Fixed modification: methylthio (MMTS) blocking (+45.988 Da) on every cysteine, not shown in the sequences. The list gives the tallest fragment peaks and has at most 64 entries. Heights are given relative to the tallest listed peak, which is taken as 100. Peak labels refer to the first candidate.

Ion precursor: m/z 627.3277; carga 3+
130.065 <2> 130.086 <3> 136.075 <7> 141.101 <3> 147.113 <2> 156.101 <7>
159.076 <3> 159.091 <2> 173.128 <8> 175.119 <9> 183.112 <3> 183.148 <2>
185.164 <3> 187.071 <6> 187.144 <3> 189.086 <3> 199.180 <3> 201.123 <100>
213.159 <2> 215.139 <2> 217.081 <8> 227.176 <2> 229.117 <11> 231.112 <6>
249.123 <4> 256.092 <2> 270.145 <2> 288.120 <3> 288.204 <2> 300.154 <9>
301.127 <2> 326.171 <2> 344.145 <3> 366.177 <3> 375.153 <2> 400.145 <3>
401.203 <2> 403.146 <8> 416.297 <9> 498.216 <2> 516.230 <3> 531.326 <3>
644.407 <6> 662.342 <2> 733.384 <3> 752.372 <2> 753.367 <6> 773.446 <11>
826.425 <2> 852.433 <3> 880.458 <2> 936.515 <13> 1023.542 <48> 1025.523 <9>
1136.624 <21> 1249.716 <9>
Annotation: 175.12 -> y1 +R; 288.20 -> y2 +L; 416.30 -> y3 +K; 531.33 -> y4 +D; 644.41 -> y5 +I; 773.45 -> y6 +E; 936.52 -> y7 +Y; 1023.54 -> y8 +S; 1136.62 -> y9 +L; 1249.72 -> y10 +L; 826.43 -> y14(2+); 229.12 -> b2 +DI; 344.15 -> b3 +D; 201.12 -> a2; 159.08 -> int(TG); 187.07 -> int(GE); 189.09 -> int(DT-CO); 199.18 -> int(LL-CO); 217.08 -> int(DT); 227.18 -> int(LL); 288.12 -> int(TGE); 300.15 -> int(GEL); 401.20 -> int(TGEL); 403.15 -> int(DTGE); 136.08 -> imm(Y)
Best match: DIDTGELLSYEIDKLR (prob. 99%)
Mods: none | Theoretical neutral mass: 1878.9575 Da | Protein match: DOCK-like protein 1 (DCK1, Q06409) | Location: 272-287 | Protein's organism: Saccharomyces cerevisiae | Measured neutral mass: 1878.961 Da | Order taken from the database: D1-I2, T4-E6

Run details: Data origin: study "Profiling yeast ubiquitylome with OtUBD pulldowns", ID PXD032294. This one is from Saccharomyces cerevisiae. Proteins were digested with trypsin. Source instrument: Q Exactive.